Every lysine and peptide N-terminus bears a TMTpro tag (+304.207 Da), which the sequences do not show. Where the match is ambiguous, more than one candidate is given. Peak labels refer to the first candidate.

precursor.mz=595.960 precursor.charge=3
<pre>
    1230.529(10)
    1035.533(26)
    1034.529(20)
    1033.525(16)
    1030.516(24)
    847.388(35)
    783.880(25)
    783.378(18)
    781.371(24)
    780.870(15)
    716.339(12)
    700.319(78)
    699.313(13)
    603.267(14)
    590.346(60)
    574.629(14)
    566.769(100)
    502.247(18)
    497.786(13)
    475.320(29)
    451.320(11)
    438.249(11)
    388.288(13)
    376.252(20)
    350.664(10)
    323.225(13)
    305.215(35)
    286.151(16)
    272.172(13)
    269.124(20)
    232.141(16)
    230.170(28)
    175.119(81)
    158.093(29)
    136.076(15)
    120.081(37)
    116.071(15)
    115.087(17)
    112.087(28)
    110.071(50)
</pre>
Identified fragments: 112.087 imm. R-NH3; 120.081 imm. F; 158.093 y1-NH3; 175.119 y1; 232.141 y2; 305.215 intact tag; 376.252 b1; 438.249 b5^2+; 475.320 b2; 574.629 prec-CH4SO^3+; 590.346 b3; 603.267 y6-CH4SO; 700.319 y7-CH4SO; 847.388 y8-CH4SO
Matches:
* AVDERFPGCM(ox)QGR, 0.99
Modified residues: oxidation on M10; Monoisotopic mass: 1784.8623 Da; Matched intensity: 47%; Protein match: Phosphoenolpyruvate carboxykinase [GTP], mitochondrial (PCK2, Q16822); Protein positions: 143-155; Species: Homo sapiens; Order not shown by the fragments: E4-R5, F6-Q11

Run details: Source species: Homo sapiens. The sample: strain: LNCaP; material: nuclear lysate. The protease used was trypsin. Fragmentation by HCD; spectra measured on Orbitrap Exploris 480.